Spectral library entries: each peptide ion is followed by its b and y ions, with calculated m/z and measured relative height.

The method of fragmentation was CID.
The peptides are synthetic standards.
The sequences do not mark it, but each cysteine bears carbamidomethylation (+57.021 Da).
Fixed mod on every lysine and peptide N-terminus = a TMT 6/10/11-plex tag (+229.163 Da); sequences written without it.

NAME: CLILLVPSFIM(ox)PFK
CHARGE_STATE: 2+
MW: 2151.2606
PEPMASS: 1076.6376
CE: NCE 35
m/z,intensidad,asignación
376.276,0.030,y1
390.201,0.060,b1
503.285,0.090,b2
523.344,0.010,y2
616.369,0.200,b3
620.397,0.130,y3
729.453,0.310,b4
767.432,0.040,y4
768.957,0.010,y11^2
842.537,0.590,b5
880.516,0.020,y5
941.606,1.000,b6
1027.585,0.030,y6
1114.617,0.020,y7
1211.670,0.790,y8
1310.738,0.160,y9
1385.843,0.030,b10
1423.822,0.070,y10
1532.878,0.020,b11
1536.906,0.060,y11
1649.990,0.010,y12

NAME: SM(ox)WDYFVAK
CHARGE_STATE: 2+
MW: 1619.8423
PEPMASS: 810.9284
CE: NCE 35
m/z,intensidad,asignación
376.276,0.167,y1
447.313,0.333,y2
693.450,0.167,y4
765.344,0.500,b4
856.513,1.000,y5

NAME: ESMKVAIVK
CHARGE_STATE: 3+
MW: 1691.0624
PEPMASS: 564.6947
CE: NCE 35
m/z,intensidad,asignación
359.213,0.182,b1
376.276,0.409,y1
446.245,0.091,b2
467.775,0.500,b4^2
475.344,0.545,y2
517.309,0.909,b5^2
552.828,1.000,b6^2
558.399,0.636,y6^2
577.285,0.091,b3
588.428,0.409,y3
609.370,0.591,b7^2
623.920,0.136,y7^2
658.904,0.364,b8^2
659.465,0.682,y4
667.436,0.591,y8^2
758.534,0.318,y5

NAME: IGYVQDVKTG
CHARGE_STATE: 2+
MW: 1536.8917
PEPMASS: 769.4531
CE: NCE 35
m/z,intensidad,asignación
343.254,0.140,b1
400.276,0.110,b2
534.345,0.190,y3
563.339,0.300,b3
633.413,1.000,y4
662.407,0.210,b4
681.413,0.620,b8^2
731.937,0.270,b9^2
748.440,0.260,y5
790.466,0.110,b5
876.499,0.230,y6
905.493,1.000,b6
975.567,0.210,y7
1004.561,0.140,b7
1138.631,0.070,y8
1195.652,0.430,y9

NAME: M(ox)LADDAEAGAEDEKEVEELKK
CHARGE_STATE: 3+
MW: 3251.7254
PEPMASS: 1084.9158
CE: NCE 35
m/z,intensidad,asignación
376.276,0.111,y1
791.381,0.222,b5
845.540,0.222,y8^2
846.618,0.111,y3
910.061,0.667,y9^2
1025.488,0.111,b15^2
1062.497,0.222,b8
1067.614,0.333,y12^2
1131.643,0.333,y14^2
1203.771,0.111,y6
1231.683,1.000,y16^2
1289.197,0.778,y17^2
1346.710,0.111,y18^2
1382.229,0.222,y19^2
1434.626,0.222,b12
1438.771,0.222,y20^2
1439.236,0.111,b20^2

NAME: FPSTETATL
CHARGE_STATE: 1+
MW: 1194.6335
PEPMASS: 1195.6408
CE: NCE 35
m/z,intensidad,asignación
377.239,0.220,b1
474.291,0.020,b2
561.323,0.080,b3
635.325,0.010,y6
662.371,0.130,b4
791.414,0.620,b5
819.409,0.460,y8
892.461,0.590,b6
963.498,1.000,b7
1064.546,0.910,b8

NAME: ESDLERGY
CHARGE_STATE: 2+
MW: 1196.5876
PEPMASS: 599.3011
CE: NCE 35
m/z,intensidad,asignación
182.081,0.020,y1
239.103,0.020,y2
359.213,0.050,b1
395.204,0.090,y3
446.245,0.020,b2
480.253,0.140,b6^2
508.764,1.000,b7^2
524.246,0.020,y4
561.272,0.300,b3
637.330,0.250,y5
674.356,0.050,b4
752.357,0.010,y6
803.398,0.110,b5
839.389,0.050,y7
1016.521,0.020,b7

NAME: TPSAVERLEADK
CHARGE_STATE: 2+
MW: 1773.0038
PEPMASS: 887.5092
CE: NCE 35
m/z,intensidad,asignación
331.218,0.120,b1
376.276,0.590,y1
480.787,0.020,y6^2
485.780,0.010,b7^2
491.303,0.050,y2
545.309,0.020,y7^2
562.340,0.180,y3
586.340,0.040,b4
594.843,0.020,y8^2
606.843,0.060,b9^2
630.361,0.020,y9^2
642.361,0.030,b10^2
673.878,0.010,y10^2
685.408,0.040,b5
691.382,0.070,y4
699.875,0.790,b11^2
722.404,0.210,y11^2
804.466,0.070,y5
814.451,0.120,b6
960.568,0.140,y6
970.552,0.040,b7
1083.636,0.010,b8
1089.610,0.020,y7
1188.679,0.020,y8
1212.679,0.130,b9
1283.716,0.030,b10
1346.748,0.020,y10
1398.743,1.000,b11
1443.800,0.310,y11

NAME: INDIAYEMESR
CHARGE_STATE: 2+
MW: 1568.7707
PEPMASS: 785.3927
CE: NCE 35
m/z,intensidad,asignación
262.151,0.130,y2
343.254,0.120,b1
457.297,0.070,b2
522.234,0.200,y4
572.324,1.000,b3
651.277,0.040,y5
685.408,0.180,b4
756.445,0.320,b5
814.340,0.070,y6
885.377,0.150,y7
919.509,0.140,b6
998.461,0.920,y8
1048.551,0.340,b7
1113.488,0.090,y9
1179.592,0.100,b8
1227.531,0.260,y10
1308.634,0.260,b9
1395.666,0.080,b10

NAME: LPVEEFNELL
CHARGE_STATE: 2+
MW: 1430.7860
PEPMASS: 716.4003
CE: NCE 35
m/z,intensidad,asignación
245.186,0.182,y2
343.254,0.364,b1
488.271,0.091,y4
539.375,0.273,b3
635.340,0.182,y5
668.418,0.273,b4
764.383,0.091,y6
797.461,0.364,b5
893.425,0.182,y7
944.529,0.637,b6
1058.572,0.091,b7
1089.546,0.273,y9
1187.615,1.000,b8